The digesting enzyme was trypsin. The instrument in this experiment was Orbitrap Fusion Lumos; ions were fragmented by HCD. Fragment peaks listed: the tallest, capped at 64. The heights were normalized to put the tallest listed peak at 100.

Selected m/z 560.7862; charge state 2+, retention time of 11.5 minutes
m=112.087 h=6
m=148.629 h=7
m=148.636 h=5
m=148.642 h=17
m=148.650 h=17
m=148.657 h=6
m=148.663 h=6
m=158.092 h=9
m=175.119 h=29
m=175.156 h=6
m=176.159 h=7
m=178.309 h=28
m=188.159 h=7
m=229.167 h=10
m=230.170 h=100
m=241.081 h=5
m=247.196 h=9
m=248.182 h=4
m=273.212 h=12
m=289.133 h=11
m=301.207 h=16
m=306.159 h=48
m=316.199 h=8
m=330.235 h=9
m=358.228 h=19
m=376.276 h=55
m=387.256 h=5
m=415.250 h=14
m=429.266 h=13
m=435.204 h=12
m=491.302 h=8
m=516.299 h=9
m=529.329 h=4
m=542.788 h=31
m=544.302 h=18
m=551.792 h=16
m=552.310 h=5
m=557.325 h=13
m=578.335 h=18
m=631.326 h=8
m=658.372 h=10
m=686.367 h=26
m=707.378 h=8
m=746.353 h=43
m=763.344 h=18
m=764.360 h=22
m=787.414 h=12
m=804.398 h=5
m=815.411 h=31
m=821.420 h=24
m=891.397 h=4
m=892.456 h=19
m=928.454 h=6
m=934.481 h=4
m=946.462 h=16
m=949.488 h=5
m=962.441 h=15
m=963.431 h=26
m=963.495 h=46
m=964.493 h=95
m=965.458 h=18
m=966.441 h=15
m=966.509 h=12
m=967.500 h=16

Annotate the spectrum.
- y1, 175.12
- y2, 306.16
- y3, 435.20
- y6, 763.34
- b1, 358.23
- b2, 429.27
- b3, 557.33
- b4, 686.37
- b5, 815.41
- y1-NH3, 158.09
- y2-NH3, 289.13
- a1, 330.24
- a3, 529.33
- a4, 658.37
- a5, 787.41
- immonium R-NH3, 112.09
- cleaved tag, 230.17

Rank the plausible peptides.
(tmt)-QAQEEMR
Posterior probability: 99%

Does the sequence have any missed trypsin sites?
No missed sites.

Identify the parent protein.
(thale cress) hypothetical protein (AT9943_LOCUS7649, A0A7G2EBP1), residues 2622 to 2628 (not unique: other genes encoding it, 1).